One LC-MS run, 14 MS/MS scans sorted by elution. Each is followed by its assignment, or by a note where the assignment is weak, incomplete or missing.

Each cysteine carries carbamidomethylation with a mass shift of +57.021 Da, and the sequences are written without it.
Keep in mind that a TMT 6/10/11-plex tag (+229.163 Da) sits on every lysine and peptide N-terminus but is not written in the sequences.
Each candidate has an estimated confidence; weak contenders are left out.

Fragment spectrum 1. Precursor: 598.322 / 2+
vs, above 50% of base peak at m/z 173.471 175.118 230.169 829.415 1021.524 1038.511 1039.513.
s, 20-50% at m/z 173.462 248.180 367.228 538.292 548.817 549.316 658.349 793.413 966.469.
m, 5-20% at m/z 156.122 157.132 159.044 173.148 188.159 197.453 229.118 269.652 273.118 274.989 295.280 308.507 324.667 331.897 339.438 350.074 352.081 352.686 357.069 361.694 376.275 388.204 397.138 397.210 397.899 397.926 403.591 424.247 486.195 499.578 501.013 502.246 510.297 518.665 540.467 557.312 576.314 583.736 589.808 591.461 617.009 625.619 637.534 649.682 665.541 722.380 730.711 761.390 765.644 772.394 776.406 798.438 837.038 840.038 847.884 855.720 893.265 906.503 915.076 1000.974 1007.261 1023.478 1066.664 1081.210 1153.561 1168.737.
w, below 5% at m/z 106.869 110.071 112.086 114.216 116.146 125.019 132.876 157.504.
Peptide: HGNPSALDR, 0.99
Molecular formula: C47[13C]4H83N16[15N]O16; Explained intensity: 40%
Ions assigned:
| m/z | ion |
|---|---|
| 175.12 | y1 |
| 658.35 | y6 |
| 772.39 | y7 |
| 829.42 | y8 |
| 367.23 | b1 |
| 424.25 | b2 |
| 538.29 | b3 |
| 722.38 | b5 |
| 361.69 | b5++ |
| 793.41 | b6 |
| 397.21 | b6++ |
| 906.50 | b7 |
| 1021.52 | b8 |
| 273.12 | y2-NH3 |
| 352.69 | b5-H2O++ |
| 388.20 | b6-H2O++ |
| 510.30 | a3 |
| 589.81 | precursor-NH3++ |
| 110.07 | imm. H |
| 112.09 | imm. R-NH3 |
| 230.17 | tag ion |

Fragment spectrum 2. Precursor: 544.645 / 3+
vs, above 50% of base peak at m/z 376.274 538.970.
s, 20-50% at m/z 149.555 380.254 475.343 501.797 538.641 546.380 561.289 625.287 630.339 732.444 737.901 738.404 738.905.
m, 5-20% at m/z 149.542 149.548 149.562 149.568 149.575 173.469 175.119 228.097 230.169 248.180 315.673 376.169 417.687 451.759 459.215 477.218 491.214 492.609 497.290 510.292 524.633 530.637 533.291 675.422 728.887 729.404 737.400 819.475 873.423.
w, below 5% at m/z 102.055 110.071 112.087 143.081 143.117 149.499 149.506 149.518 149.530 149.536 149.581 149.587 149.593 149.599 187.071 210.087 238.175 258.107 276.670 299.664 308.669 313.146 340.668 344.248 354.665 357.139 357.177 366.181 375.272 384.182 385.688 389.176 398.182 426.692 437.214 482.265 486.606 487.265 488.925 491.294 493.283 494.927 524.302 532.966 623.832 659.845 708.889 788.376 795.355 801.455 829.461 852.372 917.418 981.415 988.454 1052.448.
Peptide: REDQDKINR, 0.70
Ions assigned:
| m/z | ion |
|---|---|
| 175.12 | y1 |
| 380.25 | y4++ |
| 501.80 | y6++ |
| 623.83 | y8++ |
| 630.34 | b3 |
| 315.67 | b3++ |
| 873.42 | b5 |
| 437.21 | b5++ |
| 729.40 | b8++ |
| 493.28 | y6-NH3++ |
| 538.64 | precursor-H2O+++ |
| 538.97 | precursor-NH3+++ |
| 102.06 | imm. E |
| 112.09 | imm. R-NH3 |
| 230.17 | tag ion |

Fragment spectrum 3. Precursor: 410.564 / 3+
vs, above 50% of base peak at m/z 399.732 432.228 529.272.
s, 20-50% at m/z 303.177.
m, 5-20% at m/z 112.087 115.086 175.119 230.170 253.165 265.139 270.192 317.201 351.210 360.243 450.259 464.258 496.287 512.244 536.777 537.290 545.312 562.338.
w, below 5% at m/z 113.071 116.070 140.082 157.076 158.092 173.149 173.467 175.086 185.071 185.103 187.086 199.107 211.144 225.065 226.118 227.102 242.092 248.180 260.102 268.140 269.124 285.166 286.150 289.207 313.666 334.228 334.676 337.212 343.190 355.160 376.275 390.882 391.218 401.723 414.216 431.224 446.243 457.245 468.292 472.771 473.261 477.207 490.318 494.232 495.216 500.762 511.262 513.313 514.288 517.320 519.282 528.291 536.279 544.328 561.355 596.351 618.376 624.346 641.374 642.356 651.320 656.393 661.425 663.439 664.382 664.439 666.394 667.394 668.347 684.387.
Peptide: SDLRPEQR, 0.99
Molecular formula: C48[13C]4H89N16[15N]O17; Explained intensity: 71%
Ions assigned:
| m/z | ion |
|---|---|
| 175.12 | y1 |
| 303.18 | y2 |
| 529.27 | y4 |
| 265.14 | y4++ |
| 343.19 | y5++ |
| 457.25 | y7++ |
| 317.20 | b1 |
| 432.23 | b2 |
| 545.31 | b3 |
| 351.21 | b4++ |
| 399.73 | b5++ |
| 464.26 | b6++ |
| 528.29 | b7++ |
| 158.09 | y1-NH3 |
| 285.17 | y2-H2O |
| 286.15 | y2-NH3 |
| 511.26 | y4-H2O |
| 512.24 | y4-NH3 |
| 668.35 | y5-NH3 |
| 334.68 | y5-NH3++ |
| 414.22 | b2-H2O |
| 684.39 | b4-NH3 |
| 519.28 | b7-H2O++ |
| 289.21 | a1 |
| 517.32 | a3 |
| 199.11 | int(PE-CO) |
| 227.10 | int(PE) |
| 270.19 | int(LR) |
| 355.16 | int(PEQ) |
| 496.29 | int(LRPE) |
| 112.09 | imm. R-NH3 |
| 230.17 | tag ion |

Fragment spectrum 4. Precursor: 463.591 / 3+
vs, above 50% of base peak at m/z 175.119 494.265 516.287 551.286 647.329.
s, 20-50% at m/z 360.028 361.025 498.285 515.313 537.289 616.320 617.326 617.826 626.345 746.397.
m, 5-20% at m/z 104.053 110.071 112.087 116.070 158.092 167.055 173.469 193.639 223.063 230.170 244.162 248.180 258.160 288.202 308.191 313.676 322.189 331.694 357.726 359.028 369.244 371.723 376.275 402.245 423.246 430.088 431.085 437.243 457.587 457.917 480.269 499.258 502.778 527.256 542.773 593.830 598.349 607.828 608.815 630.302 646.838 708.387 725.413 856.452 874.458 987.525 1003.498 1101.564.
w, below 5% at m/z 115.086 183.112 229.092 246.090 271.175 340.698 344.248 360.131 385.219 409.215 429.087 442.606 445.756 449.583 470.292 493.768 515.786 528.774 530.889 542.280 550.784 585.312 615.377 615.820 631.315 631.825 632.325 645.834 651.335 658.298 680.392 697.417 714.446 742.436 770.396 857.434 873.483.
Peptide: REQVMNNIR, 0.99
Molecular formula: C54[13C]4H102N19[15N]O17S; Explained intensity: 61%
Ions assigned:
| m/z | ion |
|---|---|
| 175.12 | y1 |
| 288.20 | y2 |
| 402.25 | y3 |
| 516.29 | y4 |
| 647.33 | y5 |
| 746.40 | y6 |
| 874.46 | y7 |
| 1003.50 | y8 |
| 193.64 | b1++ |
| 515.31 | b2 |
| 258.16 | b2++ |
| 322.19 | b3++ |
| 742.44 | b4 |
| 371.72 | b4++ |
| 873.48 | b5 |
| 437.24 | b5++ |
| 987.53 | b6 |
| 494.27 | b6++ |
| 1101.56 | b7 |
| 551.29 | b7++ |
| 607.83 | b8++ |
| 158.09 | y1-NH3 |
| 271.18 | y2-NH3 |
| 385.22 | y3-NH3 |
| 499.26 | y4-NH3 |
| 630.30 | y5-NH3 |
| 857.43 | y7-NH3 |
| 498.29 | b2-NH3 |
| 626.35 | b3-NH3 |
| 313.68 | b3-NH3++ |
| 725.41 | b4-NH3 |
| 856.45 | b5-NH3 |
| 542.28 | b7-H2O++ |
| 542.77 | b7-NH3++ |
| 615.38 | a3 |
| 714.45 | a4 |
| 457.59 | precursor-H2O+++ |
| 457.92 | precursor-NH3+++ |
| 229.09 | int(NN) |
| 246.09 | int(MN) |
| 360.13 | int(MNN) |
| 104.05 | imm. M |
| 112.09 | imm. R-NH3 |
| 230.17 | tag ion |

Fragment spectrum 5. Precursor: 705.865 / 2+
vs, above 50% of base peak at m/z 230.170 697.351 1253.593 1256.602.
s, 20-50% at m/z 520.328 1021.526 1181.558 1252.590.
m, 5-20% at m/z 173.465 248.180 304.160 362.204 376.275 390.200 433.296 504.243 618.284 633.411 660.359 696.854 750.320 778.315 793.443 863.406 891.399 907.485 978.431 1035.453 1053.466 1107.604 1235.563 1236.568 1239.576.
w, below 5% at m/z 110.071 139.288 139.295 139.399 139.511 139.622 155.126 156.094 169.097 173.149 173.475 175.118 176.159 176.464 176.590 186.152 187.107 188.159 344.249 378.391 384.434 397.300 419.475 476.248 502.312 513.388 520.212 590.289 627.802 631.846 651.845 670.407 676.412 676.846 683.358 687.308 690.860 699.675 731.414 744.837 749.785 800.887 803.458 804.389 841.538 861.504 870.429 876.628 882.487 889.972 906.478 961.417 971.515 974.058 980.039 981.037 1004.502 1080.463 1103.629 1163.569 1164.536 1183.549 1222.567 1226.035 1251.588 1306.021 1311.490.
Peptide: CNNCLSGK, 0.99
Molecular formula: C51[13C]8H101N15[15N]2O18S2; Explained intensity: 43%
Ions assigned:
| m/z | ion |
|---|---|
| 376.28 | y1 |
| 433.30 | y2 |
| 520.33 | y3 |
| 633.41 | y4 |
| 793.44 | y5 |
| 907.49 | y6 |
| 1021.53 | y7 |
| 390.20 | b1 |
| 504.24 | b2 |
| 618.28 | b3 |
| 778.32 | b4 |
| 891.40 | b5 |
| 978.43 | b6 |
| 1035.45 | b7 |
| 502.31 | y3-H2O |
| 1004.50 | y7-NH3 |
| 362.20 | a1 |
| 476.25 | a2 |
| 590.29 | a3 |
| 750.32 | a4 |
| 863.41 | a5 |
| 696.85 | precursor-H2O++ |
| 697.35 | precursor-NH3++ |
| 230.17 | tag ion |

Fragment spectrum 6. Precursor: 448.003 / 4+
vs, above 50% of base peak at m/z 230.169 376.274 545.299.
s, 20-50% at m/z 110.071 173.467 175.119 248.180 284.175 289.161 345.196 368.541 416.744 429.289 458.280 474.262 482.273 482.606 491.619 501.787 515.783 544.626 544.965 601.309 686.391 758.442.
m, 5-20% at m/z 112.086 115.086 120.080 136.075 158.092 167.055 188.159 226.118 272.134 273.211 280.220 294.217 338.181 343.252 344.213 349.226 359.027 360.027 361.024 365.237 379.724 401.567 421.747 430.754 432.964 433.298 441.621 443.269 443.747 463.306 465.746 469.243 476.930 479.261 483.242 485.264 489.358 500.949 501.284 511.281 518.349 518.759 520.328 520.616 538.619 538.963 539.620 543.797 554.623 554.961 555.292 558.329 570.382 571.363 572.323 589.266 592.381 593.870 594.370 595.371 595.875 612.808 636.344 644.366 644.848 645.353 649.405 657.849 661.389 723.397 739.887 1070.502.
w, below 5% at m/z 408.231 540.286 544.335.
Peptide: DILDRDGKENR, 0.99
Molecular formula: C69[13C]8H131N21[15N]2O25; Explained intensity: 38%
Ions assigned:
| m/z | ion |
|---|---|
| 175.12 | y1 |
| 289.16 | y2 |
| 416.74 | y5++ |
| 474.26 | y6++ |
| 368.54 | y7+++ |
| 482.27 | y10+++ |
| 345.20 | b1 |
| 458.28 | b2 |
| 571.36 | b3 |
| 686.39 | b4 |
| 421.75 | b5++ |
| 479.26 | b6++ |
| 500.95 | b9+++ |
| 538.96 | b10+++ |
| 158.09 | y1-NH3 |
| 272.13 | y2-NH3 |
| 379.72 | y4-NH3++ |
| 408.23 | y5-NH3++ |
| 465.75 | y6-NH3++ |
| 543.80 | y7-NH3++ |
| 601.31 | y8-NH3++ |
| 657.85 | y9-NH3++ |
| 443.75 | precursor-NH3++++ |
| 112.09 | imm. R-NH3 |
| 230.17 | tag ion |
| 482.61 | y10+++ isotope |
| 501.28 | b9+++ isotope |

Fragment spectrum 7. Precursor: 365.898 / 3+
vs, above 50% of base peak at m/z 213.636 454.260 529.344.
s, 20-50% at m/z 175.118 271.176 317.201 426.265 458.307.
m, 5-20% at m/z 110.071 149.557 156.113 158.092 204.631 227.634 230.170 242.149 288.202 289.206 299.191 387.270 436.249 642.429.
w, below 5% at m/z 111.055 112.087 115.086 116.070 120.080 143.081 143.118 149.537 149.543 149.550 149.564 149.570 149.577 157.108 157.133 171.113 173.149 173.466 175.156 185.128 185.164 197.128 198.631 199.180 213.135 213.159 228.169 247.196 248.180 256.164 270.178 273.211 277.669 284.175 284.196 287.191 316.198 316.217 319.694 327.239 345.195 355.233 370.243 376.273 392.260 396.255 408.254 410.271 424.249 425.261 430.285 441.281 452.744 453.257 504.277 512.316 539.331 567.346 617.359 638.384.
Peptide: SHIAAVLR, 0.99
Molecular formula: C46[13C]4H87N14[15N]O12; Explained intensity: 75%
Ions assigned:
| m/z | ion |
|---|---|
| 175.12 | y1 |
| 288.20 | y2 |
| 387.27 | y3 |
| 458.31 | y4 |
| 529.34 | y5 |
| 642.43 | y6 |
| 317.20 | b1 |
| 454.26 | b2 |
| 227.63 | b2++ |
| 567.35 | b3 |
| 284.18 | b3++ |
| 638.38 | b4 |
| 319.69 | b4++ |
| 157.11 | y1-H2O |
| 158.09 | y1-NH3 |
| 271.18 | y2-NH3 |
| 370.24 | y3-NH3 |
| 441.28 | y4-NH3 |
| 512.32 | y5-NH3 |
| 436.25 | b2-H2O |
| 289.21 | a1 |
| 426.27 | a2 |
| 115.09 | int(AA-CO) |
| 143.08 | int(AA) |
| 143.12 | int(AV-CO) |
| 157.13 | int(IA-CO) |
| 171.11 | int(AV) |
| 185.13 | int(IA) |
| 185.16 | int(VL-CO) |
| 213.16 | int(VL) |
| 242.15 | int(AAV) |
| 256.16 | int(IAA) |
| 284.20 | int(AVL) |
| 355.23 | int(IAAV) |
| 110.07 | imm. H |
| 112.09 | imm. R-NH3 |
| 230.17 | tag ion |

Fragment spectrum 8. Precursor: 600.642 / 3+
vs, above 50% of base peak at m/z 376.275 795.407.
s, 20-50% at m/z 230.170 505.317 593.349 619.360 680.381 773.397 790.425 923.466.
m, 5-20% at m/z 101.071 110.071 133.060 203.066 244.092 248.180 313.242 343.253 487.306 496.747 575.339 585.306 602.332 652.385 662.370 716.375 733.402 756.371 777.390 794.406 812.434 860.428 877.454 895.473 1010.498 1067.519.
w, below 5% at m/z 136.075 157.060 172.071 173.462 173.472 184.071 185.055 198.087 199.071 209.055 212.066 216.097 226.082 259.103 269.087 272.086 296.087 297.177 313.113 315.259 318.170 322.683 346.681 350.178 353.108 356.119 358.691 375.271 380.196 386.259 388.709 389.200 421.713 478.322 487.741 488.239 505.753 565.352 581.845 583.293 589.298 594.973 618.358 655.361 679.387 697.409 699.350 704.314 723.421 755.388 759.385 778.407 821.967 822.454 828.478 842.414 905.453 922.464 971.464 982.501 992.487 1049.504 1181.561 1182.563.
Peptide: LYSSDQSGNNEK, 0.99
Molecular formula: C70[13C]8H124N18[15N]2O28; Explained intensity: 77%
Ions assigned:
| m/z | ion |
|---|---|
| 376.28 | y1 |
| 505.32 | y2 |
| 619.36 | y3 |
| 733.40 | y4 |
| 790.43 | y5 |
| 877.45 | y6 |
| 343.25 | b1 |
| 593.35 | b3 |
| 680.38 | b4 |
| 795.41 | b5 |
| 923.47 | b6 |
| 1010.50 | b7 |
| 1067.52 | b8 |
| 1181.56 | b9 |
| 487.31 | y2-H2O |
| 602.33 | y3-NH3 |
| 716.38 | y4-NH3 |
| 358.69 | y4-NH3++ |
| 773.40 | y5-NH3 |
| 860.43 | y6-NH3 |
| 575.34 | b3-H2O |
| 662.37 | b4-H2O |
| 777.39 | b5-H2O |
| 905.45 | b6-H2O |
| 992.49 | b7-H2O |
| 1049.50 | b8-H2O |
| 315.26 | a1 |
| 478.32 | a2 |
| 565.35 | a3 |
| 652.39 | a4 |
| 895.47 | a6 |
| 982.50 | a7 |
| 594.97 | precursor-NH3+++ |
| 172.07 | int(GN) |
| 185.06 | int(SD-H2O) |
| 198.09 | int(QS-H2O) |
| 203.07 | int(SD) |
| 216.10 | int(QS) |
| 244.09 | int(DQ) |
| 259.10 | int(SGN) |
| 101.07 | imm. Q |
| 136.08 | imm. Y |
| 230.17 | tag ion |
| 1182.56 | b9 isotope |

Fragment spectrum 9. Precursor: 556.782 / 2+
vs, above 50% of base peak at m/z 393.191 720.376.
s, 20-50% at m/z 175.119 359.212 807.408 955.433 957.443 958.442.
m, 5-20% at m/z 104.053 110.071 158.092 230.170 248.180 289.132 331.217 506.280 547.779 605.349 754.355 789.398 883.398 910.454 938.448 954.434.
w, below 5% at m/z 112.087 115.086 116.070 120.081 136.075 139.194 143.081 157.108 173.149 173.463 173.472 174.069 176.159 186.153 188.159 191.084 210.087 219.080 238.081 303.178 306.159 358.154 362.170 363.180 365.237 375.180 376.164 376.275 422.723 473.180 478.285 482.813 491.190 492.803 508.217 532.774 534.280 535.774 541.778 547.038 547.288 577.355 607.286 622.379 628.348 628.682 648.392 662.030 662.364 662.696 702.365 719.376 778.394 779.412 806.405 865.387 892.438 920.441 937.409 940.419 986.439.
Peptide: EFVDSMR, 0.99
Molecular formula: C45[13C]4H78N11[15N]O15S; Explained intensity: 69%
Ions assigned:
| m/z | ion |
|---|---|
| 175.12 | y1 |
| 306.16 | y2 |
| 393.19 | y3 |
| 508.22 | y4 |
| 607.29 | y5 |
| 754.36 | y6 |
| 359.21 | b1 |
| 506.28 | b2 |
| 605.35 | b3 |
| 720.38 | b4 |
| 807.41 | b5 |
| 938.45 | b6 |
| 157.11 | y1-H2O |
| 158.09 | y1-NH3 |
| 289.13 | y2-NH3 |
| 375.18 | y3-H2O |
| 376.16 | y3-NH3 |
| 491.19 | y4-NH3 |
| 702.37 | b4-H2O |
| 789.40 | b5-H2O |
| 920.44 | b6-H2O |
| 331.22 | a1 |
| 478.29 | a2 |
| 577.36 | a3 |
| 779.41 | a5 |
| 910.45 | a6 |
| 547.78 | precursor-H2O++ |
| 191.08 | int(SM-CO) |
| 219.08 | int(SM) |
| 362.17 | int(FVD) |
| 104.05 | imm. M |
| 112.09 | imm. R-NH3 |
| 120.08 | imm. F |
| 230.17 | tag ion |

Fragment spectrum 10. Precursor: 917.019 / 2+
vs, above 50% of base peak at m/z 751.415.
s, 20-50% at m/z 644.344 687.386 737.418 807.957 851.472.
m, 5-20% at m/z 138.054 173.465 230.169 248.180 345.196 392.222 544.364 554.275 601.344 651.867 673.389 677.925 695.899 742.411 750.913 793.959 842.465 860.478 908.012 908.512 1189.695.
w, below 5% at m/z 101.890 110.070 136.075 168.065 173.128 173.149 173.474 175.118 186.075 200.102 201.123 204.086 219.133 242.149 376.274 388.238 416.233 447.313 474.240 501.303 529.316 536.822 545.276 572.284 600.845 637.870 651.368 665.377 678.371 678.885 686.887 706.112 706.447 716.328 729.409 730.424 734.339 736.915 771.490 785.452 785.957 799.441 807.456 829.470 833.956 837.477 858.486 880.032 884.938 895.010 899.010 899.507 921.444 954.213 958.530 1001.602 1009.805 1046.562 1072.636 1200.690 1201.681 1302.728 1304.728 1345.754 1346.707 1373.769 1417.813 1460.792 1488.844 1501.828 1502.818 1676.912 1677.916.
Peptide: DALDKAETAQLSI, 0.99
Molecular formula: C74[13C]8H139N17[15N]2O27; Explained intensity: 57%
Ions assigned:
| m/z | ion |
|---|---|
| 219.13 | y2 |
| 1189.70 | y9 |
| 1304.73 | y10 |
| 1417.81 | y11 |
| 1488.84 | y12 |
| 345.20 | b1 |
| 416.23 | b2 |
| 529.32 | b3 |
| 644.34 | b4 |
| 1001.60 | b5 |
| 1072.64 | b6 |
| 536.82 | b6++ |
| 1201.68 | b7 |
| 601.34 | b7++ |
| 1302.73 | b8 |
| 651.87 | b8++ |
| 1373.77 | b9 |
| 687.39 | b9++ |
| 1501.83 | b10 |
| 751.42 | b10++ |
| 807.96 | b11++ |
| 851.47 | b12++ |
| 201.12 | y2-H2O |
| 742.41 | b10-H2O++ |
| 799.44 | b11-NH3++ |
| 842.47 | b12-H2O++ |
| 388.24 | a2 |
| 908.01 | precursor-H2O++ |
| 908.51 | precursor-NH3++ |
| 200.10 | int(AQ) |
| 242.15 | int(QL) |
| 230.17 | tag ion |

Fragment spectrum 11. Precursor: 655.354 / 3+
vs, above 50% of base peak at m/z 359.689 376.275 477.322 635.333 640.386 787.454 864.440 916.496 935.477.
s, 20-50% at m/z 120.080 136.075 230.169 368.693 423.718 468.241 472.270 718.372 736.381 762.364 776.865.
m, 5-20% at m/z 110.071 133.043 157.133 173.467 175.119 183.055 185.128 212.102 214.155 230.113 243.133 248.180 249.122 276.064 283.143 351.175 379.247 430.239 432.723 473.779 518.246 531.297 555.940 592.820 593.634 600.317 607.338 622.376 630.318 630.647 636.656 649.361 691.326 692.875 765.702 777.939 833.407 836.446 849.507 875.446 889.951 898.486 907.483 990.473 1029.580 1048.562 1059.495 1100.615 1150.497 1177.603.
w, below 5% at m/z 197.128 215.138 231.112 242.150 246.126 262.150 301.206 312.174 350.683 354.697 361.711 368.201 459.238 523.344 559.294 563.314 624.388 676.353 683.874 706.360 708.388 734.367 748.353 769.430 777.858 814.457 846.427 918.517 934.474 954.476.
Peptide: AGNYTQAIEFYTK, 0.99
Molecular formula: C85[13C]8H140N18[15N]2O26; Explained intensity: 59%
Ions assigned:
| m/z | ion |
|---|---|
| 376.28 | y1 |
| 477.32 | y2 |
| 640.39 | y3 |
| 787.45 | y4 |
| 916.50 | y5 |
| 1029.58 | y6 |
| 1100.62 | y7 |
| 301.21 | b1 |
| 472.27 | b3 |
| 635.33 | b4 |
| 736.38 | b5 |
| 864.44 | b6 |
| 935.48 | b7 |
| 1048.56 | b8 |
| 1177.60 | b9 |
| 622.38 | y3-H2O |
| 898.49 | y5-H2O |
| 718.37 | b5-H2O |
| 846.43 | b6-H2O |
| 607.34 | a4 |
| 708.39 | a5 |
| 836.45 | a6 |
| 907.48 | a7 |
| 157.13 | int(AI-CO) |
| 185.13 | int(AI) |
| 212.10 | int(TQ-H2O) |
| 215.14 | int(IE-CO) |
| 230.11 | int(TQ) |
| 243.13 | int(IE) |
| 120.08 | imm. F |
| 136.08 | imm. Y |
| 230.17 | tag ion |

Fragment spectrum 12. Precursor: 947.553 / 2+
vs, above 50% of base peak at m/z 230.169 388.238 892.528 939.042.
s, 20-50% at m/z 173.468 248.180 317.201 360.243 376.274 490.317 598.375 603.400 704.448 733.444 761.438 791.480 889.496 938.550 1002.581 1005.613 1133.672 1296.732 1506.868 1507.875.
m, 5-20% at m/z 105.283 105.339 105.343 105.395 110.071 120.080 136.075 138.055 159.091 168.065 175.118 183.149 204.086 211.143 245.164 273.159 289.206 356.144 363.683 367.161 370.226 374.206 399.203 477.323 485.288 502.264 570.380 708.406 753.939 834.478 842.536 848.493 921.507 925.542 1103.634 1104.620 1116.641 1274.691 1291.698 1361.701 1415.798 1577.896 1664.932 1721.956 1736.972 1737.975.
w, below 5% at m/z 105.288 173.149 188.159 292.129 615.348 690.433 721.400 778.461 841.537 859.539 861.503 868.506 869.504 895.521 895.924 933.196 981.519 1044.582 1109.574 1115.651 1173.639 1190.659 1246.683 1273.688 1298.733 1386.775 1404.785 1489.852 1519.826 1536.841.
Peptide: SAPLYQLTSTLNK, 0.99
Molecular formula: C80[13C]8H146N18[15N]2O25; Explained intensity: 72%
Ions assigned:
| m/z | ion |
|---|---|
| 376.27 | y1 |
| 490.32 | y2 |
| 603.40 | y3 |
| 704.45 | y4 |
| 791.48 | y5 |
| 892.53 | y6 |
| 1005.61 | y7 |
| 1133.67 | y8 |
| 1296.73 | y9 |
| 1506.87 | y11 |
| 753.94 | y11++ |
| 1577.90 | y12 |
| 317.20 | b1 |
| 388.24 | b2 |
| 485.29 | b3 |
| 598.38 | b4 |
| 761.44 | b5 |
| 889.50 | b6 |
| 1002.58 | b7 |
| 1103.63 | b8 |
| 1190.66 | b9 |
| 1291.70 | b10 |
| 1404.79 | b11 |
| 1115.65 | y8-H2O |
| 1116.64 | y8-NH3 |
| 1489.85 | y11-NH3 |
| 370.23 | b2-H2O |
| 1173.64 | b9-NH3 |
| 1273.69 | b10-H2O |
| 1274.69 | b10-NH3 |
| 1386.78 | b11-H2O |
| 289.21 | a1 |
| 360.24 | a2 |
| 570.38 | a4 |
| 733.44 | a5 |
| 861.50 | a6 |
| 938.55 | precursor-H2O++ |
| 939.04 | precursor-NH3++ |
| 183.15 | int(PL-CO) |
| 211.14 | int(PL) |
| 292.13 | int(YQ) |
| 374.21 | int(PLY) |
| 502.26 | int(PLYQ) |
| 615.35 | int(PLYQL) |
| 136.08 | imm. Y |
| 230.17 | tag ion |
| 1507.88 | y11 isotope |

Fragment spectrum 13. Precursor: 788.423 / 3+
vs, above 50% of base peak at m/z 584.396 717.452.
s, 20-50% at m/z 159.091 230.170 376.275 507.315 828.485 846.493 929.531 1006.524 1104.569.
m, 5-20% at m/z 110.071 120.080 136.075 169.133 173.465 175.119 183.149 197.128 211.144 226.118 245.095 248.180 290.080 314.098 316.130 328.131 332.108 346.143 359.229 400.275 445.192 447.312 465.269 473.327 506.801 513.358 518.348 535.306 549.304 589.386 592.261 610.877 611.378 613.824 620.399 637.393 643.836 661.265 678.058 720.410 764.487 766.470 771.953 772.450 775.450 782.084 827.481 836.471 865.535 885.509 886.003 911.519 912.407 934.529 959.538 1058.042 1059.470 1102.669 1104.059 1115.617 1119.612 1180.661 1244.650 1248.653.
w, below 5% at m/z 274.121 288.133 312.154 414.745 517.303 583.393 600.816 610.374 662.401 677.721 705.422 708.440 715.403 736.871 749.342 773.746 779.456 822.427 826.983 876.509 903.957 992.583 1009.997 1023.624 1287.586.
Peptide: GILAPM[Oxidation]TWEICEPLMK, 0.99
Molecular formula: C101[13C]8H177N21[15N]2O28S3; Explained intensity: 54%
Ions assigned:
| m/z | ion |
|---|---|
| 376.28 | y1 |
| 507.32 | y2 |
| 620.40 | y3 |
| 717.45 | y4 |
| 359.23 | y4++ |
| 846.49 | y5 |
| 1006.52 | y6 |
| 1119.61 | y7 |
| 1248.65 | y8 |
| 400.28 | b2 |
| 513.36 | b3 |
| 584.40 | b4 |
| 828.49 | b6 |
| 929.53 | b7 |
| 1115.62 | b8 |
| 1244.65 | b9 |
| 414.75 | y5-H2O++ |
| 764.49 | b6-CH4SO |
| 865.54 | b7-CH4SO |
| 911.52 | b7-H2O |
| 1180.66 | b9-CH4SO |
| 183.15 | int(PL-CO) |
| 211.14 | int(PL) |
| 245.10 | int(PM[Oxidation]) |
| 274.12 | int(IC) |
| 288.13 | int(TW) |
| 290.08 | int(CE) |
| 316.13 | int(WE) |
| 328.13 | int(PM[Oxidation]T-H2O) |
| 346.14 | int(PM[Oxidation]T) |
| 661.27 | int(PM[Oxidation]TWE) |
| 159.09 | imm. W |
| 230.17 | tag ion |

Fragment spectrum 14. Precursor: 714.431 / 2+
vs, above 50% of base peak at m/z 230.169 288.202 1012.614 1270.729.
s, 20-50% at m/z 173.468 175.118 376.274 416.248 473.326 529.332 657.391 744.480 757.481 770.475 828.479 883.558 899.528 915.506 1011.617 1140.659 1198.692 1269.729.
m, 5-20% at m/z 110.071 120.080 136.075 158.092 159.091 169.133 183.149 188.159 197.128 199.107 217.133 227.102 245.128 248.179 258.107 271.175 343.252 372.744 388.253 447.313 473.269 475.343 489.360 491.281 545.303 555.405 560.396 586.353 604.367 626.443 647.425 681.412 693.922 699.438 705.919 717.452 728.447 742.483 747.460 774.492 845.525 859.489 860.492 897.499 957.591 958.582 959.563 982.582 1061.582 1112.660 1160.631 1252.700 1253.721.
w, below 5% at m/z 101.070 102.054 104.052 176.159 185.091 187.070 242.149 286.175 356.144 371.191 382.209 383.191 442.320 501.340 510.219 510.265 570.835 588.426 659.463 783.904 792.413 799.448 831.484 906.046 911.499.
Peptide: WLQLLQEIR, 0.99
Molecular formula: C64[13C]4H111N16[15N]O16; Explained intensity: 41%
Ions assigned:
| m/z | ion |
|---|---|
| 175.12 | y1 |
| 288.20 | y2 |
| 545.30 | y4 |
| 899.53 | y7 |
| 1012.61 | y8 |
| 416.25 | b1 |
| 529.33 | b2 |
| 657.39 | b3 |
| 770.48 | b4 |
| 883.56 | b5 |
| 1011.62 | b6 |
| 1140.66 | b7 |
| 158.09 | y1-NH3 |
| 271.18 | y2-NH3 |
| 388.25 | a1 |
| 501.34 | a2 |
| 742.48 | a4 |
| 1112.66 | a7 |
| 705.92 | precursor-NH3++ |
| 371.19 | int(LQE) |
| 101.07 | imm. Q |
| 102.05 | imm. E |
| 159.09 | imm. W |
| 230.17 | tag ion |

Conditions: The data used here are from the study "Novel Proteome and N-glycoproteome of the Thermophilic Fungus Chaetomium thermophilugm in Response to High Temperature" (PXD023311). This sample is of Thermochaetoides thermophila origin. Sample conditions: strain: CGMCC 3.17990; material: mycelium; medium: CCM medium; time: 3 days growth; temperature: 30, 50 and 55 °C mixed in one TMT set; fraction: 11. Enzymatic digestion was performed using trypsin. Data were collected with HCD fragmentation on Q Exactive Plus.